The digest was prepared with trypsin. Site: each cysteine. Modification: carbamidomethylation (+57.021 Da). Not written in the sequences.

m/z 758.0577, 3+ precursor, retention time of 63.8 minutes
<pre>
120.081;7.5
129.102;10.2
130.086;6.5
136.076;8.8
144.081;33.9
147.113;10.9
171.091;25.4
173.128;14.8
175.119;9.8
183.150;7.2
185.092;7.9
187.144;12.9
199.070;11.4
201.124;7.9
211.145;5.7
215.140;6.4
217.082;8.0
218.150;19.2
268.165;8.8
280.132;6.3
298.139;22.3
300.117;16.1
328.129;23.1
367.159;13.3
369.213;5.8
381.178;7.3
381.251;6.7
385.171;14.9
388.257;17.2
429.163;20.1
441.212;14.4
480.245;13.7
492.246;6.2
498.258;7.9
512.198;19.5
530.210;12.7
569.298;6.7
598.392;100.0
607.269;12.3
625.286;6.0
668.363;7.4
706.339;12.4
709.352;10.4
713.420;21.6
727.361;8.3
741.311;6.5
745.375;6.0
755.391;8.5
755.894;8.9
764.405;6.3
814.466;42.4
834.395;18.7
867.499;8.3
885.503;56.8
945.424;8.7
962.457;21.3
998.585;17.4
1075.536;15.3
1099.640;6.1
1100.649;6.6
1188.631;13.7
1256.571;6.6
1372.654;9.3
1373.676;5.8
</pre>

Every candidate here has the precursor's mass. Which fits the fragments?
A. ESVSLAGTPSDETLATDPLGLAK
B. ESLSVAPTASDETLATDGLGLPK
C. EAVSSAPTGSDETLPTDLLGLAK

A - ESVSLAGTPSDETLATDPLGLAK. Tally of matched b and y ions: 12 for A, 2 for B and 3 for C.

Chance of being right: 99%
Peak identities: y1-H2O 129.102 | y1-NH3 130.086 | y1 147.113 | internal-PL-CO 183.150 | internal-PS 185.092 | internal-TL-CO 187.144 | b2-H2O 199.070 | y2-NH3 201.124 | internal-PL 211.145 | internal-TL 215.140 | b2 217.082 | y2 218.150 | internal-PLG 268.165 | b3-H2O 298.139 | internal-PSD 300.117 | internal-PLGL 381.251 | b4-H2O 385.171 | y4 388.257 | internal-PSDE 429.163 | b5-H2O 498.258 | internal-PSDET 530.210 | b6-H2O 569.298 | y6 598.392 | y7 713.420 | b8-H2O 727.361 | b8 745.375 | y15-H2O²⁺ 755.391 | y15-NH3²⁺ 755.894 | y15²⁺ 764.405 | y8 814.466 | y9-H2O 867.499 | y9 885.503 | y10 998.585 | y11 1099.640 | y11+i 1100.649 | b13-H2O 1256.571